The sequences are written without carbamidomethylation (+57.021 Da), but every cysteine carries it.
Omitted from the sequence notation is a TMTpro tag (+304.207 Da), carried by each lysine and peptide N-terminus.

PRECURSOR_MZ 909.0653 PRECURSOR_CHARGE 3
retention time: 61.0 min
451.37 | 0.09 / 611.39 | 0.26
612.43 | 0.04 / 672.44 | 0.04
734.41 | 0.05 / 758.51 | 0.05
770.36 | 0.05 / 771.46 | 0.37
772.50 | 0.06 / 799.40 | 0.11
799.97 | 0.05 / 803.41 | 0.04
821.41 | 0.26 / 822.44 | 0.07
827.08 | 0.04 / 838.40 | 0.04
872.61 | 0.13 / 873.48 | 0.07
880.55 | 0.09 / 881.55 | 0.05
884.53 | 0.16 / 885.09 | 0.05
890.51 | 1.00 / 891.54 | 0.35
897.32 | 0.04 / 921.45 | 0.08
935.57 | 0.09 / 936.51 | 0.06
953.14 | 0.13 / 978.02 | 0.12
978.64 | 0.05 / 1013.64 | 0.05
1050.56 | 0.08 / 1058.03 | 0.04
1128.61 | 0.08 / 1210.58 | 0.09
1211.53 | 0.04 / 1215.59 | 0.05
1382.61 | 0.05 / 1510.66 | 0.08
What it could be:
- ACDGINDCGDQSDELCCK: 99%
Molecular formula: C94[13C]14H175N27[15N]4O42S4
Precursor error: -0.2 ppm
Cleavages seen: 12 of 17
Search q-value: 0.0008
Precursor neutral mass: 2724.174 Da
Residues the ladder does not order: A1-I5, G9-D10
Interpreted peaks:
451.37  y1
611.39  y2
771.46  y3
884.53  y4
1013.64  y5
1128.61  y6
1215.59  y7
672.44  y8++
758.51  y10++
838.40  y11++
953.14  y13++
821.41  b5
935.57  b6
1050.56  b7
1210.58  b8
1382.61  b10
1510.66  b11
799.40  b12++
921.45  b14++
978.02  b15++
1058.03  b16++
803.41  b5-H2O
612.43  y2 isotope
772.50  y3 isotope
822.44  b5 isotope
936.51  b6 isotope
1211.53  b8 isotope

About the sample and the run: Organism of origin: Macaca mulatta. Sample details: run type: fraction series; material: seminal fluid; mixed conditions: pre-THC, moderate THC, heavy THC and post-discontinuation samples plus pooled reference. Enzymatic digestion was performed using trypsin. Which instrument? Orbitrap Fusion. Expect fragment mass errors of up to 0.5 m/z.